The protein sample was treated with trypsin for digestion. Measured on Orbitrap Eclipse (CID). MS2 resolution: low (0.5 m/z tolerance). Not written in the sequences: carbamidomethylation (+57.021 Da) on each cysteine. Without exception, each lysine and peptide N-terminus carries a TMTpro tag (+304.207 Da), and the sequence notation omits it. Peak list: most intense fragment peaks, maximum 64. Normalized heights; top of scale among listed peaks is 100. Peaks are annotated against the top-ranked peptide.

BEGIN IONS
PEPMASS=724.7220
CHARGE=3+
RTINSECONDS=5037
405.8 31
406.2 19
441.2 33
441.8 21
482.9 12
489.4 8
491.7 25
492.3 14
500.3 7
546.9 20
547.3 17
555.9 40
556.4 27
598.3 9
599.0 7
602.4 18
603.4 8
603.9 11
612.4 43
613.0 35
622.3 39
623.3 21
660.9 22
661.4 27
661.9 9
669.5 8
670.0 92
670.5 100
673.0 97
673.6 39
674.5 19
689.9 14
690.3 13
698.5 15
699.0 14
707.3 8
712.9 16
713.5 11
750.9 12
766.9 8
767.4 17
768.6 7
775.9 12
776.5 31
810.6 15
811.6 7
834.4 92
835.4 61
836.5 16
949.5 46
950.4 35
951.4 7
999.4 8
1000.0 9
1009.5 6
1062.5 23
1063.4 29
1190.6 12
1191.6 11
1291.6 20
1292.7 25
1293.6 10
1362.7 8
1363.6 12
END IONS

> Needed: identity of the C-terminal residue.
Arginine, written R.

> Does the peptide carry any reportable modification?
No modification to report.

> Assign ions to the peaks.
622.3 → y5
834.4 → y7
949.5 → y8
1062.5 → y9
1190.6 → y10
1291.6 → y11
1362.7 → y12
489.4 → b2
602.4 → b3
673.6 → b4
810.6 → b5
405.8 → b5^2
441.2 → b6^2
555.9 → b8^2
612.4 → b9^2
670.0 → b10^2
775.9 → b12^2
1000.0 → b16^2
546.9 → b8-18^2
660.9 → b10-18^2
766.9 → b12-18^2
674.5 → b4 iso1
811.6 → b5 iso1
835.4 → y7 iso1
950.4 → y8 iso1
1191.6 → y10 iso1

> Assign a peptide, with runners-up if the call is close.
ALIAHATQIDPDGGWFR
Estimated confidence: high, 99%

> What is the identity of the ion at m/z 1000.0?
The peak at m/z 1000.0 is b16^2: the first 16 residues (ALIAHATQIDPDGGWF), charge 2+.

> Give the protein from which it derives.
Mycothiol S-conjugate amidase (mca, A0ABY3WH72), residues 238 to 254.